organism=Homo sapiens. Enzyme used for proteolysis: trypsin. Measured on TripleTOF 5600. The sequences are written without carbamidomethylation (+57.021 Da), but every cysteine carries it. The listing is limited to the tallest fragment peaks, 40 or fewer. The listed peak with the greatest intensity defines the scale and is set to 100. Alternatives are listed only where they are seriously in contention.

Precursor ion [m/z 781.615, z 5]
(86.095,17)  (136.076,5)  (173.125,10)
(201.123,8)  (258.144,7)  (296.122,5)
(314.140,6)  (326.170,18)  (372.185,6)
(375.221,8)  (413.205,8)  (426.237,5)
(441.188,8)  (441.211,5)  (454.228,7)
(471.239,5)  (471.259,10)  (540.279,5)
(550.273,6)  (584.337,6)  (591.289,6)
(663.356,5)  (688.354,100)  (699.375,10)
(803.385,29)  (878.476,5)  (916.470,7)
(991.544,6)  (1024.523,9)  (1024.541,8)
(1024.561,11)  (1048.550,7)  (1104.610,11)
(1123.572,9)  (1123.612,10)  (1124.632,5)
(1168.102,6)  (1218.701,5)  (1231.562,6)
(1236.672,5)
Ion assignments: 86.095 = immonium L/I, 136.076 = immonium Y, 173.125 = a2, 201.123 = b2, 258.144 = b3, 326.170 = IDP internal, 372.185 = b4, 375.221 = y3, 413.205 = LDPS internal, 454.228 = b5-17, 471.259 = b5, 550.273 = y10-18^2, 584.337 = b6, 591.289 = y5, 688.354 = y6, 699.375 = b7, 803.385 = y7, 916.470 = y8, 1024.523 = b10, 1123.612 = b11, 1168.102 = y21^2, 1231.562 = y11, 1236.672 = b12
Sequences that fit: {"SLGNVIDPLDVIYGISLQGLHNQLLNSNLDPSEVEK": "90%"}
Modifications: none | Elemental formula: C172H279N45O58 | Bond coverage: 16 of 35